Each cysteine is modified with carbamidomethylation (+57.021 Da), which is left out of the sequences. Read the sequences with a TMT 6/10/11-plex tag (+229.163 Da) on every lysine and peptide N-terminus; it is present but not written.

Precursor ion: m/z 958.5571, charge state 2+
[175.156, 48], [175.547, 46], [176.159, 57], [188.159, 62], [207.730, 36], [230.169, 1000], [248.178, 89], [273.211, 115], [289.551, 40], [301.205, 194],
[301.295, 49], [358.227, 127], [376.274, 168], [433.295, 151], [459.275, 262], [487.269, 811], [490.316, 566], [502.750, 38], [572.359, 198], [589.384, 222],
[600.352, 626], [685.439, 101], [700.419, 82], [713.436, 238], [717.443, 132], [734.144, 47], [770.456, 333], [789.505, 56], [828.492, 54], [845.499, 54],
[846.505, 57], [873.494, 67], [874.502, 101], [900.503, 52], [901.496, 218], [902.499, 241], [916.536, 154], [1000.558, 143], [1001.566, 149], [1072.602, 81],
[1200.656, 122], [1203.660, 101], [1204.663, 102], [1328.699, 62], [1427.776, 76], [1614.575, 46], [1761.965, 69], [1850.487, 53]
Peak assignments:
376.274: y1
433.295: y2
490.316: y3
589.384: y4
717.443: y5
845.499: y6
916.536: y7
1203.660: y10
301.205: b1
358.227: b2
487.269: b3
600.352: b4
713.436: b5
770.456: b6
901.496: b7
1000.558: b8
572.359: y4-NH3
700.419: y5-NH3
273.211: a1
459.275: a3
685.439: a5
230.169: cleaved tag
846.505: y6 isotope
902.499: b7 isotope
1001.566: b8 isotope
1204.663: y10 isotope
Top candidate: AGELIGMVAQQVGGK (almost certain, 99%)
Modified residues: only the fixed ones; Chemical formula: C78[13C]8H148N20[15N]2O24S; Calculated monoisotopic mass: 1915.0967 Da; Precursor mass error: +1.6 ppm; Matched intensity: 83%; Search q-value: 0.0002; Observed mass: 1915.100 Da; Stretches of unproven order: none

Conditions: The protease here was trypsin.